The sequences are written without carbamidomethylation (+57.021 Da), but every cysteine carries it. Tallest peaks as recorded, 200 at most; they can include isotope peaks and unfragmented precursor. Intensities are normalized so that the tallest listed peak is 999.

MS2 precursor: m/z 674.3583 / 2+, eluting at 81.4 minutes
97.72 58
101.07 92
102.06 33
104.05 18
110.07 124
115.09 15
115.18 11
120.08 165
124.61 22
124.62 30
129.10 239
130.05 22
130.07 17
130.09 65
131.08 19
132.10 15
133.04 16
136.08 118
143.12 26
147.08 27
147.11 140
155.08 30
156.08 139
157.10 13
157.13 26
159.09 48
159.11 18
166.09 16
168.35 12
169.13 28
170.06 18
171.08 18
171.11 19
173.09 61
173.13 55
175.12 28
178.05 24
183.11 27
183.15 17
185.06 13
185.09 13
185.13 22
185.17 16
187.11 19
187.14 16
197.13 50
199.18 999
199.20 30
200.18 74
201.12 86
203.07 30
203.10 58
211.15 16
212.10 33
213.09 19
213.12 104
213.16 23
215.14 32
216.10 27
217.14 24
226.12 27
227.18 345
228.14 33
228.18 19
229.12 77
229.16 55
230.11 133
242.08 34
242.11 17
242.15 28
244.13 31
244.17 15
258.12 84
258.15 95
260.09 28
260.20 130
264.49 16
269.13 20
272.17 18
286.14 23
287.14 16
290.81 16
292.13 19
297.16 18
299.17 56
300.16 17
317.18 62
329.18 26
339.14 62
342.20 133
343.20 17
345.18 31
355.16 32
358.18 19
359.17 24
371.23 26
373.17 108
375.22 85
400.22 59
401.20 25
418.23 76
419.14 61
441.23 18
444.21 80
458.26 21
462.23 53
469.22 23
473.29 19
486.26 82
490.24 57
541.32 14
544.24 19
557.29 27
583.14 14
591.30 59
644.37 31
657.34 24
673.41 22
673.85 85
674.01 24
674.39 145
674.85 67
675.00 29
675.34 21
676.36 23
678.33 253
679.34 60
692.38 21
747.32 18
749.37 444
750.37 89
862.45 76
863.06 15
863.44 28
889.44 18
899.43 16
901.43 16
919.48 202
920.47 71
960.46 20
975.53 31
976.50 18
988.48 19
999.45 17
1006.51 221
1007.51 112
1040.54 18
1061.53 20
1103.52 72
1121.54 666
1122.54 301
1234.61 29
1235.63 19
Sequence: LLDSGLASTDDIK - 99%
Calculated monoisotopic mass: 1346.6929 Da; Precursor mass error: +6.8 ppm; Intensity explained: 58%; Residues the ladder does not order: T9-D10
Peak labels: y1+ (147.11), y2+ (260.20), y3+ (375.22), y5+ (591.30), y6+ (678.33), y7+ (749.37), y8+ (862.45), y9+ (919.48), y10+ (1006.51), y11+ (1121.54), y12+ (1234.61), b2+ (227.18), b3+ (342.20), b5+ (486.26), y1-H2O+ (129.10), y1-NH3+ (130.09), y11-H2O+ (1103.52), a2+ (199.18), a5+ (458.26), int. GL-CO (143.12), int. LA-CO (157.13), int. GL (171.11), int. DS-H2O (185.06), int. LA (185.13), int. LD-CO (201.12), int. DS (203.07), int. LD (229.12), int. DSG-H2O (242.08), int. GLA (242.15), int. SGL (258.15), int. DSG (260.09), int. SGLA (329.18), int. LDSG (373.17), int. STDD (419.14), a2+ isotope (200.18), b2+ isotope (228.18), y6+ isotope (679.34), y7+ isotope (750.37), y10+ isotope (1007.51), y11+ isotope (1122.54)

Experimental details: Organism(s): Nematostella vectensis. The sample: material: whole polyps (3 females pooled); strain: North Carolina population; treatment: control (20 °C, normal conditions). Enzyme: trypsin. MS instrument: Q Exactive | fragmentation: HCD.